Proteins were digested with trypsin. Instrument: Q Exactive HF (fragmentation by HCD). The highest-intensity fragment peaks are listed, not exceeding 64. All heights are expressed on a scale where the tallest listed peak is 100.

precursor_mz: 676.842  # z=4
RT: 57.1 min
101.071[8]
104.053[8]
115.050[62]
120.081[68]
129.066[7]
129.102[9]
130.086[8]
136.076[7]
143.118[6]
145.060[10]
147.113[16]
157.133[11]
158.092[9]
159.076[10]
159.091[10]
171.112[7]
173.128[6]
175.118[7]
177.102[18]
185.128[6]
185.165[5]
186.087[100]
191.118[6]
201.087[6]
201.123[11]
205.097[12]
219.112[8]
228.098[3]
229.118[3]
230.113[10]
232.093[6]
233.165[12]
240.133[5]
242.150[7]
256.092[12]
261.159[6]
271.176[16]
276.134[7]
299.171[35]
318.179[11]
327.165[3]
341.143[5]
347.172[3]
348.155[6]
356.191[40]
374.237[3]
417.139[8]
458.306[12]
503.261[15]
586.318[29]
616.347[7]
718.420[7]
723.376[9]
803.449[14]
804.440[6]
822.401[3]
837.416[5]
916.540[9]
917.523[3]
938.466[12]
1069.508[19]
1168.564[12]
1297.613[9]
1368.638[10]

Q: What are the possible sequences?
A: (+43.01)-AALGFISGSLTGAFAEVMTNHPDQVK (highly likely, 90%)

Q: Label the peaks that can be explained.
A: 101.071 immonium Q, 104.053 immonium M, 115.050 b1, 120.081 immonium F, 129.066 int GA, 129.102 y1-H2O, 130.086 y1-NH3, 143.118 int LG-CO, 145.060 int SG, 147.113 y1, 157.133 int AL-CO, 158.092 a2, 159.076 int TG, 171.112 int LG, 173.128 int IS-CO, 177.102 int GF-CO, 185.128 int AL, 186.087 b2, 191.118 int AF-CO, 201.087 int AE, 201.123 int IS, 205.097 int GF, 219.112 int AF, 229.118 int EV, 230.113 int TGA, 232.093 int SGS, 233.165 int FI-CO, 242.150 int ALG, 261.159 int FI, 271.176 a3, 276.134 int GAF, 299.171 b3, 318.179 int LGF, 341.143 int PDQ, 347.172 int GAFA, 348.155 int FAE, 356.191 b4, 374.237 y3, 503.261 b5, 586.318 y5, 616.347 b6, 723.376 y6, 822.401 y15(2+), 837.416 y7, 938.466 y8, 1069.508 y9, 1168.564 y10, 1297.613 y11, 1368.638 y12

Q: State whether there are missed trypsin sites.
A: None present.